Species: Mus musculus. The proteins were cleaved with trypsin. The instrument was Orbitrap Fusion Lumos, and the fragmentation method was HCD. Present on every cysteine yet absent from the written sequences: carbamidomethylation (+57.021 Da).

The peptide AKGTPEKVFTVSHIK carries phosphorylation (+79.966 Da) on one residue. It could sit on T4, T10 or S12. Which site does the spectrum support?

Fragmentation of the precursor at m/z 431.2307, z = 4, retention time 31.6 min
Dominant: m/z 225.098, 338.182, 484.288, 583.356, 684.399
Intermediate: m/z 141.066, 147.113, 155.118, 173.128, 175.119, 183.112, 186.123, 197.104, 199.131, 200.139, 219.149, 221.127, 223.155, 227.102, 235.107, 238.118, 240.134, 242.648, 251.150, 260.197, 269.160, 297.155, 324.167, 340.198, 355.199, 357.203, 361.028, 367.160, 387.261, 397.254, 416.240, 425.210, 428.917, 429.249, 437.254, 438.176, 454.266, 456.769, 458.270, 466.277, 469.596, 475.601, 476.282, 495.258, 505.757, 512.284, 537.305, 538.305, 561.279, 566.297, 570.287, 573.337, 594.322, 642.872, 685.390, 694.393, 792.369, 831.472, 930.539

The evidence from y11(2+) at 642.872, y7 at 831.472 and y8 at 930.539 fits T4 and not T10. What is seen for y4 at 484.288, y5 at 583.356 and y7 at 831.472 fits T4 and does not fit S12. The site is T4: AKGT[Phospho]PEKVFTVSHIK.

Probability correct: 0.99
What each peak is:
y1 147.113
b2-NH3 183.112
internal-KG 186.123
internal-SH-CO 197.104
y3(2+) 199.131
b2 200.139
internal-HI-CO 223.155
internal-SH 225.098
internal-PE 227.102
b3-NH3 240.134
y4(2+) 242.648
internal-HI 251.150
y2 260.197
internal-VSH 324.167
internal-SHI 338.182
b4-H3PO4 340.198
internal-PEK 355.199
y3 397.254
y7(2+) 416.240
y11(3+) 428.917
y11(3+) M+1 429.249
b5-H3PO4 437.254
b4 438.176
internal-PEKV 454.266
y8-H2O(2+) 456.769
y4-H2O 466.277
y4 484.288
b10-H2O(2+) 561.279
b6-H3PO4 566.297
y5 583.356
y11(2+) 642.872
y6 684.399
b7-H3PO4 694.393
b7 792.369
y7 831.472
y8 930.539